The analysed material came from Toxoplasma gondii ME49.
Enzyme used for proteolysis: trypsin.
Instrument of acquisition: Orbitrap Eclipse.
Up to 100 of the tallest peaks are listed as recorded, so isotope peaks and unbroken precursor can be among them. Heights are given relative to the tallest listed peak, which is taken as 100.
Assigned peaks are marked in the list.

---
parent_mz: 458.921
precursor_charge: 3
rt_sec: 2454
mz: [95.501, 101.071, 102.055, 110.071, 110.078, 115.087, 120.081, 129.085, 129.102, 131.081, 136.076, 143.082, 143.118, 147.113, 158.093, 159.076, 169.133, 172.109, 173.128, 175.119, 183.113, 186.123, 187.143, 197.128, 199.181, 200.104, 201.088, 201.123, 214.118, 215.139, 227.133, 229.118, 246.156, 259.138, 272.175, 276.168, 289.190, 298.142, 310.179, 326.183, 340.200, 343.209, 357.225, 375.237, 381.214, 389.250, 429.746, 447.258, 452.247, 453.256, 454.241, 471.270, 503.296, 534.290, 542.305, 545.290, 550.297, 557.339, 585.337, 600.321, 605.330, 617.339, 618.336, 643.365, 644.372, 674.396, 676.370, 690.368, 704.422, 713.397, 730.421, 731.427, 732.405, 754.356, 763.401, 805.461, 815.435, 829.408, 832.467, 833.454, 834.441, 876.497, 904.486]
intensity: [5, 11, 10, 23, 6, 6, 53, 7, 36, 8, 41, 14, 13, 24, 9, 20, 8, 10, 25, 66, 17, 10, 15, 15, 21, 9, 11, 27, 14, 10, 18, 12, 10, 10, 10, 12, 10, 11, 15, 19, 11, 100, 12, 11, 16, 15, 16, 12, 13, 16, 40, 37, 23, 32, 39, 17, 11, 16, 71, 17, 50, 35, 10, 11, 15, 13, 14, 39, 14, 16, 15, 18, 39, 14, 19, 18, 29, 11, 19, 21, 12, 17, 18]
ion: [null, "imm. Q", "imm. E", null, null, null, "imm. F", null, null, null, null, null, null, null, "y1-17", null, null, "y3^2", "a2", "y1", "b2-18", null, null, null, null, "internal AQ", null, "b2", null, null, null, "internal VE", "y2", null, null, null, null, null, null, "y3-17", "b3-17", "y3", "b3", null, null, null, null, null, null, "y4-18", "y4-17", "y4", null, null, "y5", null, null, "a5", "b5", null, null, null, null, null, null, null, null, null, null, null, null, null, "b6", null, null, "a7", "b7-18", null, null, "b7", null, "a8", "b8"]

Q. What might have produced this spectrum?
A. SLRVEFTAQPAR
Confidence: 99%
Next best: none found

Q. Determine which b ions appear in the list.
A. b2, b3, b5, b6, b7 and b8.

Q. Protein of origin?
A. RNA recognition motif-containing protein (TGME49_209850, S8GUL9), residues 284 to 295.

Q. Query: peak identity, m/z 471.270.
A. m/z 471.270 corresponds to y4, i.e. the last 4 residues (QPAR), charge 1+.